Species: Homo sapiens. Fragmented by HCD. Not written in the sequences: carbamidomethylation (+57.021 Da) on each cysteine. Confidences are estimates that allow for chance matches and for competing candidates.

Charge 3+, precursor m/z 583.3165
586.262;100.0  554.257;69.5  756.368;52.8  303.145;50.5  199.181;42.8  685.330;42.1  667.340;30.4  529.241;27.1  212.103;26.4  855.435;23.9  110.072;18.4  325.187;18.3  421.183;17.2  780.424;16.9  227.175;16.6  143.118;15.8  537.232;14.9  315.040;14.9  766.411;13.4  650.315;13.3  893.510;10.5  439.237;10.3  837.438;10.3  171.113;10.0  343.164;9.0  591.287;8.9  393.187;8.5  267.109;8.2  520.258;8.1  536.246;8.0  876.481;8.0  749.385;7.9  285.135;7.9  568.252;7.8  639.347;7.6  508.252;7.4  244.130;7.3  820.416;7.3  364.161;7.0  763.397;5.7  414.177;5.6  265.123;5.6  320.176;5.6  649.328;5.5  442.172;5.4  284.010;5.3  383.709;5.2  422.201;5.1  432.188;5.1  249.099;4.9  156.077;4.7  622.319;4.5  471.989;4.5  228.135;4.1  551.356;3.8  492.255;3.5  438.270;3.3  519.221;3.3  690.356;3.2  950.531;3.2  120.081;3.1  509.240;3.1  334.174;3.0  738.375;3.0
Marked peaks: y2 +HF (303.145) | y3 +E (432.188) | y4 +P (529.241) | y4²⁺ (265.123) | y5 +G (586.262) | y6 +V (685.330) | y7 +A (756.368) | y8 +V (855.435) | b2 +LL (227.175) | b4 +PN (438.270) | b5 +L (551.356) | b7 +ND (780.424) | b8 +I (893.510) | y2-H2O (285.135) | y3-H2O (414.177) | y5-H2O (568.252) | b7-NH3 (763.397) | b8-NH3 (876.481) | a2 (199.181) | VA-CO internal (143.118) | VA internal (171.113) | PN internal (212.103) | NL internal (228.135) | EH-H2O internal (249.099) | EH internal (267.109) | LPN internal (325.187) | LND internal (343.164) | PEH internal (364.161) | GPEH internal (421.183) | PNLND internal (554.257) | PNLNDI internal (667.340) | imm(H) (110.072) | imm(F) (120.081)
Candidate peptides:
1) LLPNLNDIVAVGPEHF, 99%
Mods: none
Monoisotopic mass: 1746.9305 Da
Protein: Serum paraoxonase/arylesterase 1 (PON1, P27169)
Position in protein: 163-178
Neutral mass: 1746.928 Da
Residues whose order the peaks leave open: P3-N4, N6-D7, H15-F16